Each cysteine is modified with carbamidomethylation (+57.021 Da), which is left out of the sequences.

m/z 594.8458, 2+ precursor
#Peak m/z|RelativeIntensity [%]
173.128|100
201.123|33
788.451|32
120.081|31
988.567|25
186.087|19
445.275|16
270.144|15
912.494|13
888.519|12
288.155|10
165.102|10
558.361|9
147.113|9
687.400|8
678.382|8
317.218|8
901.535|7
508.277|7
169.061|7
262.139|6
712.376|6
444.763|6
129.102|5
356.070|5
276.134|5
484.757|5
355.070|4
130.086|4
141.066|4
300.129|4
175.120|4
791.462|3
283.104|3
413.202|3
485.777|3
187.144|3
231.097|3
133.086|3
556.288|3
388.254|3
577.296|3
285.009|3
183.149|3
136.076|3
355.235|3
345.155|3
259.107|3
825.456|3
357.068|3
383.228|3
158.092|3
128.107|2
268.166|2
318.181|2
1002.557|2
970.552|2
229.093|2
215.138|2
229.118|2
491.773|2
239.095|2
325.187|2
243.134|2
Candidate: SLSITEIGAGLK
Reliability: firm
PTMs: none; Chemical formula: C52H93N13O18; Matched intensity: 62%; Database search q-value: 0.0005; Precursor neutral mass: 1187.677 Da; Specificity: one end was not made by the enzyme
Fragment ions:
173.128 → a2
201.123 → b2
788.451 → y8
988.567 → y10
186.087 → int. GAG
445.275 → y5
270.144 → b3-H2O
288.155 → b3
558.361 → y6
147.113 → y1
687.400 → y7
317.218 → y3
901.535 → y9
129.102 → y1-H2O
130.086 → y1-NH3
485.777 → y10-H2O++
187.144 → int. IT-CO
231.097 → int. TE
388.254 → y4
383.228 → b4-H2O
970.552 → y10-H2O
215.138 → int. IT
243.134 → int. EI

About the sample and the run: Proteins were cut into peptides with trypsin. The mass spectrometer used was Q Exactive HF, with HCD as the fragmentation method.